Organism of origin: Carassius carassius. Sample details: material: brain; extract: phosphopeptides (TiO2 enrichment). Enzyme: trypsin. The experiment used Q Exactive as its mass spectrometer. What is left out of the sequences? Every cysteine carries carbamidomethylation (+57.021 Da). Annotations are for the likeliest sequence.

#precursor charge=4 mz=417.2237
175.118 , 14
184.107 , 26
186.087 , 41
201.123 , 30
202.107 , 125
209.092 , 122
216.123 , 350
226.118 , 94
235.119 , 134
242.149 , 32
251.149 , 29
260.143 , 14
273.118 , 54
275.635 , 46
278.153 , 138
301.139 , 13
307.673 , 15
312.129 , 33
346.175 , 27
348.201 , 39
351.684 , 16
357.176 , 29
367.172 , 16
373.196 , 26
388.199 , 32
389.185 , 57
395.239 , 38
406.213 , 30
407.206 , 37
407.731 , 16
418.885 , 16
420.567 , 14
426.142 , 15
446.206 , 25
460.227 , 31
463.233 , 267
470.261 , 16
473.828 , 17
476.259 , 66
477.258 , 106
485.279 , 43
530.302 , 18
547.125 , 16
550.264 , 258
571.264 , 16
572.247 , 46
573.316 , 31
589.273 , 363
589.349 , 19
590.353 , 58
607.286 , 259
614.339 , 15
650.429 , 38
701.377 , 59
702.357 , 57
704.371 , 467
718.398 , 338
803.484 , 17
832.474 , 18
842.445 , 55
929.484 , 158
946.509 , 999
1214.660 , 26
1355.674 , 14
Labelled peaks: {"y2": 278.153, "y3": 406.213, "y4": 463.233, "y5": 550.264, "y5++": 275.635, "y6": 607.286, "b4": 477.258, "b6": 718.398, "b8": 946.509, "b9++": 530.302, "y2-H2O": 260.143, "y3-H2O": 388.199, "y3-NH3": 389.185, "y4-NH3": 446.206, "y6-H2O": 589.273, "y7-H2O": 702.357, "y7-H2O++": 351.684, "b2-NH3": 226.118, "b4-NH3": 460.227, "b5-NH3": 573.316, "b6-NH3": 701.377, "b7-NH3++": 407.731, "b8-NH3": 929.484, "int GQ": 186.087, "int PH": 235.119, "int IQ": 242.149, "int HI": 251.149, "int SGQ": 273.118, "int PHI": 348.201, "int QLD": 357.176, "int IQLD": 470.261, "int PHIQ": 476.259, "int PHIQL": 589.349, "int PHIQLD": 704.371}
Potential peptides:
1) NKPHIQLDIGSGQMK: almost certain
Calculated mass: 1664.8668 Da
Precursor error: -0.7 ppm